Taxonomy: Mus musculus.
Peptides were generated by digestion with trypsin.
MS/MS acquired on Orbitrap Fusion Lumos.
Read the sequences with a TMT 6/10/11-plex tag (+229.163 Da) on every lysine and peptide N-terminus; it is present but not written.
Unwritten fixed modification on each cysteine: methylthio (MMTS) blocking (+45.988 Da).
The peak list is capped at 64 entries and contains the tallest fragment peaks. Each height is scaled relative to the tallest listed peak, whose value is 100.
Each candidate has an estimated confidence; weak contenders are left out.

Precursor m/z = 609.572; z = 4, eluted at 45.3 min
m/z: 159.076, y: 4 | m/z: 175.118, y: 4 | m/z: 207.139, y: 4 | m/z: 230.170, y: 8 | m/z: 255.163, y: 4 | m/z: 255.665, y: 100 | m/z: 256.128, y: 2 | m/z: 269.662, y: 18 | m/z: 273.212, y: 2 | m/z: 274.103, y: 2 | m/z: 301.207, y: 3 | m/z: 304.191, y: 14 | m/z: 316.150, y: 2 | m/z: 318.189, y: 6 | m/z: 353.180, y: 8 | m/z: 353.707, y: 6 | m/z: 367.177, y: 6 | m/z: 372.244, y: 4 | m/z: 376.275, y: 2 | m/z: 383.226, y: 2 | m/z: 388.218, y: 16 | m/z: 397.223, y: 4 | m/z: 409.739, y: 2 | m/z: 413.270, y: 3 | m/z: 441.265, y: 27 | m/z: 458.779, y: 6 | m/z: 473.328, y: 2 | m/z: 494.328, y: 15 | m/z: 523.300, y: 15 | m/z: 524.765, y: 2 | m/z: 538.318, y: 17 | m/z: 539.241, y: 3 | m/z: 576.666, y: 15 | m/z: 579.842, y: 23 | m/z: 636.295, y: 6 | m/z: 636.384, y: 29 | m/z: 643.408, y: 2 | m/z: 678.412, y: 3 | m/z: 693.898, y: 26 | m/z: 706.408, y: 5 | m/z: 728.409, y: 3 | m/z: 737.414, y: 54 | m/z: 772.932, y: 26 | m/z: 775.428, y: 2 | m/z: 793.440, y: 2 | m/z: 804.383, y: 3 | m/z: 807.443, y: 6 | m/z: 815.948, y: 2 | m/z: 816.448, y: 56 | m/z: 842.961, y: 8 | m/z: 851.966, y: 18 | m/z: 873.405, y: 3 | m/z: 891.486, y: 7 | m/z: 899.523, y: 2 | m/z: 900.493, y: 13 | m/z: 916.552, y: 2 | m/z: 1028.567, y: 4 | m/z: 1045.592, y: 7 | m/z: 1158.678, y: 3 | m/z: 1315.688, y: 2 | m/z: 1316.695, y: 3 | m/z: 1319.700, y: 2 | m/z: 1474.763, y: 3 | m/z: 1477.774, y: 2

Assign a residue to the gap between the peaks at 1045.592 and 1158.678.
A difference of 113.086 is observed; it matches leucine or isoleucine (L/I), residue mass 113.084.

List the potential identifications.
- AAS[Phospho]PPASASDLIEQQQKR (very high)

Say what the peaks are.
- 159.076: internal AS
- 175.118: y(1)
- 230.170: cleaved tag
- 256.128: internal PAS
- 273.212: a(1)
- 274.103: internal ASD
- 301.207: b(1)
- 316.150: internal SDL
- 353.180: internal PPAS
- 372.244: b(2)
- 441.265: b(3)-H3PO4
- 458.779: y(5) 2+
- 523.300: y(6) 2+
- 538.318: b(4)-H3PO4
- 539.241: b(3)
- 579.842: y(7) 2+
- 636.295: b(4)
- 636.384: y(8) 2+
- 643.408: y(3)-NH3
- 693.898: y(9) 2+
- 706.408: b(6)-H3PO4
- 728.409: y(10)-H2O 2+
- 737.414: y(10) 2+
- 772.932: y(11) 2+
- 793.440: b(7)-H3PO4
- 804.383: b(6)
- 807.443: y(12)-H2O 2+
- 816.448: y(12) 2+
- 842.961: y(13)-H2O 2+
- 851.966: y(13) 2+
- 873.405: b(7)-H2O
- 891.486: y(14)-H2O 2+
- 899.523: y(5)-NH3
- 900.493: y(14) 2+
- 916.552: y(5)
- 1028.567: y(6)-NH3
- 1045.592: y(6)
- 1158.678: y(7)